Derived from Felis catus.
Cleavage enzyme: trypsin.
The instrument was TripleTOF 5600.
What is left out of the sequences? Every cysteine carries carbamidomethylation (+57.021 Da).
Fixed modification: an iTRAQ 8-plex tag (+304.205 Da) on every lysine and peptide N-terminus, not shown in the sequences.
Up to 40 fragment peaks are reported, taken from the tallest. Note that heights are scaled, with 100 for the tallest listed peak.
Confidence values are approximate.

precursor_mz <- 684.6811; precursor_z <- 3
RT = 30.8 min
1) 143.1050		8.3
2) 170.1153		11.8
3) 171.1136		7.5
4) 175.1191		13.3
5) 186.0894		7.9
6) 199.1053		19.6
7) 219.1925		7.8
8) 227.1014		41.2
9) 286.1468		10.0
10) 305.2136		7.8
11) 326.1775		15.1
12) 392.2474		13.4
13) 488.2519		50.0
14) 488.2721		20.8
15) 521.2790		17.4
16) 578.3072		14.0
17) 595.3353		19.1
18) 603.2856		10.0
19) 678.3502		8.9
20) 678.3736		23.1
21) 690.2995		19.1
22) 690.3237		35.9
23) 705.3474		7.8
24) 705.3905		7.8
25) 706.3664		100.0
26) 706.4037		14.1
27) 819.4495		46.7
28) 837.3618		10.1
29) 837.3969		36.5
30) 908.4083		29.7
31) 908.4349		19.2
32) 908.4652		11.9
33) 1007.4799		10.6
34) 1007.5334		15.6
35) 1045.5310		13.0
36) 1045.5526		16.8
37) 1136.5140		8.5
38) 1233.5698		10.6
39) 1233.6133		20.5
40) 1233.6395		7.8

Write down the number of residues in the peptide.
It has 16 residues.

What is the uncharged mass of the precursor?
Neutral mass: 2051.021 Da; formula: (m/z − 1.00728) × 3.

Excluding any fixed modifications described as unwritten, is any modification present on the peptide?
No modifications to list.

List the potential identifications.
SEGQLPEVAFSDGQQR (very strong)

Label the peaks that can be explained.
int VA	171.1136
y1	175.1191
int PE-28	199.1053
int PE	227.1014
y2-17	286.1468
intact tag	305.2136
b1	392.2474
y4	488.2519
b2	521.2790
b3	578.3072
y5	603.2856
a4	678.3736
y6	690.3237
b4	706.3664
b5	819.4495
y7	837.3969
y8	908.4349
y9	1007.4799
b7	1045.5526
y10	1136.5140
y11	1233.5698

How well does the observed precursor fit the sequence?
The mass error is -0.6 ppm, as the calculated m/z is 684.6815.